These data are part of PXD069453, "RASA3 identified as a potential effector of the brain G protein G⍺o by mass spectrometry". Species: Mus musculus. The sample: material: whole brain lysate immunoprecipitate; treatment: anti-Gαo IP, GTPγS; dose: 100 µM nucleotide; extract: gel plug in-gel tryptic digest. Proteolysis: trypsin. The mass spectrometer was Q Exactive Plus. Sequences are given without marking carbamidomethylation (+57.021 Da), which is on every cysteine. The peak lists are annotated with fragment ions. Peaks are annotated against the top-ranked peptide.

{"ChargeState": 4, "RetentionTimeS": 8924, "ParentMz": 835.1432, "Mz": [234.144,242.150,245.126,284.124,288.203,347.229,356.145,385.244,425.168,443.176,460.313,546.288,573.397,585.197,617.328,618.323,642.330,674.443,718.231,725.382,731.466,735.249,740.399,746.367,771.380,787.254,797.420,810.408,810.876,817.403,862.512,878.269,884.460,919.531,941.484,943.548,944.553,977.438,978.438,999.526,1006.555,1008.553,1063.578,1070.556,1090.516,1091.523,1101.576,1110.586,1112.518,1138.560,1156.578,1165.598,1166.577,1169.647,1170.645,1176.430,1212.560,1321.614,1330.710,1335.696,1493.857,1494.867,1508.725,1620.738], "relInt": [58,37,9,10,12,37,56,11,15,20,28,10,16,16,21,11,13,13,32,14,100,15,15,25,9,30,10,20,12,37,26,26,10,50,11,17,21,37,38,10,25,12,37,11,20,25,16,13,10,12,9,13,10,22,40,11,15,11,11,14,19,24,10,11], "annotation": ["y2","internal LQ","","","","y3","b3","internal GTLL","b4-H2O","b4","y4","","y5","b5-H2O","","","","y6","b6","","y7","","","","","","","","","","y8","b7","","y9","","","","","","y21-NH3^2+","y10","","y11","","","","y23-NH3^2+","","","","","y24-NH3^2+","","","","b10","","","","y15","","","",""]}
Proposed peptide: (+26.02)-EAESCDCLQGFQLTHSLGGGTGSGMGTLLISK (0.90)
Modifications: an acetaldehyde adduct on the N-terminus
Monoisotopic mass: 3336.5425 Da
Intensity explained: 49%
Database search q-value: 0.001
Precursor neutral mass: 3336.544 Da
Residues the ladder does not order: E1-E3, C5-D6, L8-G10, F11-L17, G18-T21, S31-K32